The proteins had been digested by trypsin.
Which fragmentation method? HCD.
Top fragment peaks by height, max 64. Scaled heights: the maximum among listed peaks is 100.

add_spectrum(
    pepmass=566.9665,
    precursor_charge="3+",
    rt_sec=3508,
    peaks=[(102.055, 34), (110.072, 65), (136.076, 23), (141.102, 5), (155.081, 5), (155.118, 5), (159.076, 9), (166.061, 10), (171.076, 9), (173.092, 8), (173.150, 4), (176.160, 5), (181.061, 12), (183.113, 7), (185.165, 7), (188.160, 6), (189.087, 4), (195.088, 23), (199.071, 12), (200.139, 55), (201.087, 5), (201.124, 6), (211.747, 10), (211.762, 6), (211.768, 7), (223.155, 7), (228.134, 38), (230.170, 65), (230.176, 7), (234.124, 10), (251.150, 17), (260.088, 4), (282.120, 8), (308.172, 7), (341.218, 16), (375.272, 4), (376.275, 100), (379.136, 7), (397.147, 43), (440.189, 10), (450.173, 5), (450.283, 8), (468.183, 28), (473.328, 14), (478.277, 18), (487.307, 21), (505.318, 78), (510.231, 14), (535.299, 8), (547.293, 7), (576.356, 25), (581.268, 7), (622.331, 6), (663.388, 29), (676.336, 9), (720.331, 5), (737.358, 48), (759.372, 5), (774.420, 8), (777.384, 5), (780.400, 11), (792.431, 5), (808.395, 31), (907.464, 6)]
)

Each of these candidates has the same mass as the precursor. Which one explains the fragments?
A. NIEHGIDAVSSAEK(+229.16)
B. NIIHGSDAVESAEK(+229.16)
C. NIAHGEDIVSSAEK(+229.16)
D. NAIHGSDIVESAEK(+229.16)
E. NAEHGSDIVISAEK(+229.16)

B
Matches (b and y ions) = 5 for A, 13 for B, 5 for C, 7 for D and 4 for E.

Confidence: almost certain, 99%
Fragment ions: 376.275: y1, 505.318: y2, 110.072: imm H, 230.170: whole tag, 200.139: a2, 737.358: b7, 397.147: int(HGSD), 228.134: b2, 102.055: imm E, 808.395: b8, 663.388: y4, 576.356: y3, 195.088: int(HG), 487.307: y2-H2O, 478.277: b4, 251.150: int(IH), 341.218: b3, 780.400: a8, 159.076: int(SA), 173.092: int(AE-CO), 535.299: b5, 282.120: int(HGS), 450.283: a4, 774.420: y5-H2O, 308.172: int(IHG), 223.155: int(IH-CO), 907.464: b9, 622.331: b6, 201.087: int(AE), 720.331: b7-NH3, 792.431: y5, 260.088: int(GSD)